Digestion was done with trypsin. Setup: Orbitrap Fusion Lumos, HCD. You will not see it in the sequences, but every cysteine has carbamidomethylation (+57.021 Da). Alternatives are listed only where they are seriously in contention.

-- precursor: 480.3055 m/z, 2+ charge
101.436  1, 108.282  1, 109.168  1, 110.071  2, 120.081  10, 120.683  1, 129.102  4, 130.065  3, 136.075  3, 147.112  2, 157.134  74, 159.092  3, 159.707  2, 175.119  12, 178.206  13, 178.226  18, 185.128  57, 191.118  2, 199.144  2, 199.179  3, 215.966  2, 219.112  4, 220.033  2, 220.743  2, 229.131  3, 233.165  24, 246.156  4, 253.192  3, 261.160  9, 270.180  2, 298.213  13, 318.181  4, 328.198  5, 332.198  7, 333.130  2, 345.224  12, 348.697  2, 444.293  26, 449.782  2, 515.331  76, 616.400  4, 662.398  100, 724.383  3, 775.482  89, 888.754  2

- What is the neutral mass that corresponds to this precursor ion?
  In daltons, 958.596, from (m/z − 1.00728) × 2.

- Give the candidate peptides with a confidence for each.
  AILFAVVAR
P(correct): 99%
Also possible: none found

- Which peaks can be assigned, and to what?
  {"662.398": "y6", "775.482": "y7", "515.331": "y5", "157.134": "a2", "185.128": "b2", "444.293": "y4", "233.165": "int. LF-CO", "298.213": "b3", "345.224": "y3", "175.119": "y1", "120.081": "imm(F)", "261.160": "int. LF", "332.198": "int. LFA", "328.198": "y3-NH3", "318.181": "int. FAV", "246.156": "y2", "219.112": "int. FA", "229.131": "y2-NH3", "191.118": "int. FA-CO", "270.180": "int. AVV", "199.144": "int. VV"}

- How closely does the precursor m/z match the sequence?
  Calculated m/z: 480.3055; error: +0.1 ppm.

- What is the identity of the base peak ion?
  m/z 662.398 is assigned as y6, that is, the last 6 residues (FAVVAR), charge 1+.

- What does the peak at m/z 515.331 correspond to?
  That peak, m/z 515.331, is y5: the last 5 residues (AVVAR), charge 1+.